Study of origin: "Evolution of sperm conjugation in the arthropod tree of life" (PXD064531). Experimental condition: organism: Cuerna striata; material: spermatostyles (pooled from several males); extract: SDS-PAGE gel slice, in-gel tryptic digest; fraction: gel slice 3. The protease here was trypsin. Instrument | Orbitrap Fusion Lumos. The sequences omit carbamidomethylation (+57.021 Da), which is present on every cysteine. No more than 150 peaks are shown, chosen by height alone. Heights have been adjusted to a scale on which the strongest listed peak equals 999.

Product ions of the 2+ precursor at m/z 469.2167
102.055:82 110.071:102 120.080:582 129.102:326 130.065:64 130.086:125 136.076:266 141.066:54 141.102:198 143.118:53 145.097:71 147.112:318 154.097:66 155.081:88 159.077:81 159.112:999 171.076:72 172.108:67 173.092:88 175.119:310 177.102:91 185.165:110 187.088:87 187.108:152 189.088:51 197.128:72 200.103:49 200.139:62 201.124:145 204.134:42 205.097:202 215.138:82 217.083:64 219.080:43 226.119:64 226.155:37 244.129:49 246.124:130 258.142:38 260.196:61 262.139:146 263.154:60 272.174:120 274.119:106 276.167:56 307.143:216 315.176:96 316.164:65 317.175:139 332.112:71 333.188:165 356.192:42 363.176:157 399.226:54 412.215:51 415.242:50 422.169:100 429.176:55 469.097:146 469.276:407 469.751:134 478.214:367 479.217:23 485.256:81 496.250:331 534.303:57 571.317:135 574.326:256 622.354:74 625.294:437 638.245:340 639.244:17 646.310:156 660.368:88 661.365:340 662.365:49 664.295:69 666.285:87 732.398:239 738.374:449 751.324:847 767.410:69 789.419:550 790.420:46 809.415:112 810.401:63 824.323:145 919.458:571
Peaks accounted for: 102.06: imm. E; 129.10: y1-H2O; 130.09: y1-NH3; 147.11: y1; 159.11: a2; 187.11: b2; 244.13: y2-H2O; 262.14: y2; 478.21: y4; 479.22: y4 isotope; 664.30: y5; 751.32: y6
Candidate: SVSWSEDK
ID confidence: high
Modified residues: none | Monoisotopic mass: 936.4189 Da | Mass error: -0.0 ppm | Backbone bonds with an ion: 5 of 7 | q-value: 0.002 | Source protein: Uncharacterized protein (g.11471, A0A1B6EPI9) | Neutral mass: 936.419 Da